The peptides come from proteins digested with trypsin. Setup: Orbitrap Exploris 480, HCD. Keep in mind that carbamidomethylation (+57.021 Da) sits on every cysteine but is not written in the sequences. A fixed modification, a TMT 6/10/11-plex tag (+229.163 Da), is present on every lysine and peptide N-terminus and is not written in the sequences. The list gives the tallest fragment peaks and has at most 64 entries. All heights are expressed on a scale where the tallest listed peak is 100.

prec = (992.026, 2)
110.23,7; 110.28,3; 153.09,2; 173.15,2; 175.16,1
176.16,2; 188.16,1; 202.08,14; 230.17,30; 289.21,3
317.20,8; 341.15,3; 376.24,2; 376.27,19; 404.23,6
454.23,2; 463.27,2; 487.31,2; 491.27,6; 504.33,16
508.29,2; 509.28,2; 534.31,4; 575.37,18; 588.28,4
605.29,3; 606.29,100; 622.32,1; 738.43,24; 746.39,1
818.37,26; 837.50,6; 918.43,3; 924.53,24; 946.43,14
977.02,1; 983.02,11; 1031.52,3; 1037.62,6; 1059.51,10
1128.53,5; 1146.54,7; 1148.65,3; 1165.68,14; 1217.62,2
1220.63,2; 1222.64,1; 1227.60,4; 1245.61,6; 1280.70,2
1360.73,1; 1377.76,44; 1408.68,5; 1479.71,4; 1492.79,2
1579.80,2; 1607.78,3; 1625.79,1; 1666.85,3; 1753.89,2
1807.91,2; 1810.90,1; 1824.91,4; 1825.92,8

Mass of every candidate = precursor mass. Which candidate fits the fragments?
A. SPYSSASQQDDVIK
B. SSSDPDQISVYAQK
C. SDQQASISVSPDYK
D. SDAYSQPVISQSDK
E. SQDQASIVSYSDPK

B (SSSDPDQISVYAQK). How many b and y ions does each candidate match? 4 for A, 25 for B, 4 for C, 4 for D and 4 for E.

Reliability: firm
Labelled peaks:
tag ion: 230.17
a1: 289.21
b1: 317.20
internal PDQ: 341.15
a2: 376.24
y1: 376.27
b2: 404.23
internal PDQI: 454.23
a3: 463.27
y2-NH3: 487.31
b3: 491.27
y2: 504.33
y3: 575.37
b4-H2O: 588.28
b4: 606.29
y4: 738.43
b6: 818.37
y5: 837.50
a7: 918.43
y6: 924.53
b7: 946.43
precursor-H2O++: 983.02
a8: 1031.52
y7: 1037.62
b8: 1059.51
b9-H2O: 1128.53
b9: 1146.54
y8-NH3: 1148.65
y8: 1165.68
a10: 1217.62
b10-H2O: 1227.60
b10: 1245.61
y9: 1280.70
y10-NH3: 1360.73
y10: 1377.76
b11: 1408.68
b12: 1479.71
y11: 1492.79
y12: 1579.80
b13: 1607.78
y13: 1666.85